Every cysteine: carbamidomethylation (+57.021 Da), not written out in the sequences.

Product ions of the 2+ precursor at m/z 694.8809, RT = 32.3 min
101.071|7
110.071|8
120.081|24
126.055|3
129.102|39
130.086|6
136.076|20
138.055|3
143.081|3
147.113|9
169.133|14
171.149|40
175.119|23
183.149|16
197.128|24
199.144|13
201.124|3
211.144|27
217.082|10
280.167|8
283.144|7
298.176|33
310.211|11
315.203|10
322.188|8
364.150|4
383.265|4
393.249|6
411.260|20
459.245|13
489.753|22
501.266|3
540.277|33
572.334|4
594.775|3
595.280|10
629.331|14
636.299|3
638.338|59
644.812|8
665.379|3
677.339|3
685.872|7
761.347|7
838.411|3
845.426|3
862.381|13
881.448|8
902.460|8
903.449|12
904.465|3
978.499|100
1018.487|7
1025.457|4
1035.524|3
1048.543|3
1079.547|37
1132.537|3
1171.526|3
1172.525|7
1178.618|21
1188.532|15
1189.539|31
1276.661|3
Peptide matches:
1. IPVTPSESFQKR, 99%
Modified residues: none | Monoisotopic mass: 1387.7460 Da | Share of listed intensity explained: 59% | Bond coverage: 7 of 11 | Source protein: glutamate dehydrogenase [NAD(P)(+)] (100123602, A0A7M7GH58) | Residues: 476-487 | Species: Nasonia vitripennis | Measured neutral mass: 1387.747 Da | Order not fixed by the main ion series: S6-E7, S8-K11
Fragment assignments:
y1	175.119
y5	665.379
y7	881.448
y8	978.499
y8^2	489.753
y9	1079.547
y9^2	540.277
y10	1178.618
y11^2	638.338
b2	211.144
b3	310.211
b4	411.260
y11-H2O^2	629.331
b4-H2O	393.249
a2	183.149
a4	383.265
prec-H2O^2	685.872
internal PV-CO	169.133
internal PV	197.128
internal VT	201.124
internal PVT-H2O	280.167
internal PVT	298.176
immonium Q	101.071
immonium F	120.081
Looks chimeric with: TDFYTGGGDGAAEK (2+), giving y1 147.113, b2 217.082, b3 364.150, y9 761.347, y11 1025.457, y12 1172.525

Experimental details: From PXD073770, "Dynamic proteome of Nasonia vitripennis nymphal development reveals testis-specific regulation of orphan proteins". The specimen is from Nasonia vitripennis. Enzyme: trypsin. Instrument = Q Exactive HF.